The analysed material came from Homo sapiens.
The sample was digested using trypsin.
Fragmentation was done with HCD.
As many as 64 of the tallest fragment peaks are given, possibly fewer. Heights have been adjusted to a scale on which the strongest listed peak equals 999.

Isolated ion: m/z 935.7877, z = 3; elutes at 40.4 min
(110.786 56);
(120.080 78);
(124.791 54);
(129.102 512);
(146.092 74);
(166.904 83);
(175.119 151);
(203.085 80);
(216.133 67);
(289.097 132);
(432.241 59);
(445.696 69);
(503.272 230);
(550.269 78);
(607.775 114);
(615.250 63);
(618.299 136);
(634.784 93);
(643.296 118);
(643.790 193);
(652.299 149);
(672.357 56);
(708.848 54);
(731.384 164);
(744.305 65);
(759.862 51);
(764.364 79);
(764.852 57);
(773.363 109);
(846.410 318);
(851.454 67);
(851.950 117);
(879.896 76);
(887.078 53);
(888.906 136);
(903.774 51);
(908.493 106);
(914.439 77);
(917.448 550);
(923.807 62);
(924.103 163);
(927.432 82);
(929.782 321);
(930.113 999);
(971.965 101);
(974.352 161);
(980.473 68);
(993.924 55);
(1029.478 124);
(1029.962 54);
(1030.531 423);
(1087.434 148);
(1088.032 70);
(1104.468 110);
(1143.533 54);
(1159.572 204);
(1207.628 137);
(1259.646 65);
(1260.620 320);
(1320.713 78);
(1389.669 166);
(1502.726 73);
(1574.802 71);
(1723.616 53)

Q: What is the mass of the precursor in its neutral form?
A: Subtract 1.00728 from the m/z and multiply the result by 3: 2804.341 Da.

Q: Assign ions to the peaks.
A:
  175.119 y1
  216.133 int. SK
  289.097 b2
  432.241 y3
  503.272 y4
  607.775 b10-H2O++
  615.250 b5-NH3
  618.299 y5
  643.296 b11-H2O++
  643.790 b11-NH3++
  652.299 b11++
  708.848 b12++
  731.384 y6
  744.305 b6-NH3
  764.364 b13-H2O++
  764.852 b13-NH3++
  773.363 b13++
  846.410 y7
  851.454 y15++
  851.950 y15++ 13C
  879.896 b15-NH3++
  917.448 y8
  929.782 precursor-H2O+++
  930.113 precursor-NH3+++
  971.965 b17-NH3++
  974.352 b8-NH3
  980.473 b17++
  1029.478 b18-NH3++
  1030.531 y9
  1087.434 b9-NH3
  1104.468 b9
  1143.533 b20-NH3++
  1159.572 y10
  1260.620 y11
  1389.669 y12

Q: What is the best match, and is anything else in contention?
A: QC(+57.02)SKQEDDIKALETELADLDAAWR
Confidence in the match: confident
Runners-up: none close

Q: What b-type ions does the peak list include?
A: b2, b9, b11, b12, b13 and b17.

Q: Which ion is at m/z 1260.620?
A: Peak m/z 1260.620 -> y11: the last 11 residues (TELADLDAAWR), charge 1+.